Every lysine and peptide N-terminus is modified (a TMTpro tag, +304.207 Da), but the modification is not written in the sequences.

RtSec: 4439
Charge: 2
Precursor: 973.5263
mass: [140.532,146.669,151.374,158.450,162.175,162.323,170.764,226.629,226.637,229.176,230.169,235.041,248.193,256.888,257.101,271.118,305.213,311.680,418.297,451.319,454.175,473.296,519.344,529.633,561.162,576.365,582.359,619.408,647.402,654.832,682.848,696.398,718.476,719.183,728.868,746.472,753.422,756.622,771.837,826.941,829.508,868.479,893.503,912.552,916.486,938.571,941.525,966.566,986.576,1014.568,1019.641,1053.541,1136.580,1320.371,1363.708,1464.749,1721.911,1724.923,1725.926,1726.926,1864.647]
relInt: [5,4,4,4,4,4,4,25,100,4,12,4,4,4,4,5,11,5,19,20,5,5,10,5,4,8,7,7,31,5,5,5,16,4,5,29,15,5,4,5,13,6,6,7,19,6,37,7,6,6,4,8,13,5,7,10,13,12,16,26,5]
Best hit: LTGAVM[Oxidation]HYGNMK (0.99)
Modifications: oxidation on M6
Molecular formula: C73[13C]14H142N18[15N]4O23S2
Precursor error: -1.6 ppm
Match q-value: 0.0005
Order not fixed by the main ion series: none
Peaks accounted for: parent-CH4SO^2 941.525, b4 647.402, b5 746.472, y1 451.319, b1 418.297, y5 916.486, a5 718.476, y4 753.422, y7-CH4SO 1136.580, b6-CH4SO 829.508, tag ion 305.213, y11-CH4SO 1464.749, b2 519.344, y6 1053.541, b3 576.365, b7-CH4SO 966.566, y2 582.359, y10-CH4SO 1363.708, a4 619.408, b6 893.503, y3 696.398, b10^2 682.848

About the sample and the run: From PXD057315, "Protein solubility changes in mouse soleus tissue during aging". The sample analysed here came from Mus musculus. Conditions of this sample: run type: fraction series; material: soleus muscle; fraction: 30. The proteins underwent trypsin digestion. MS2 spectra: HCD, acquired on Orbitrap Exploris 480.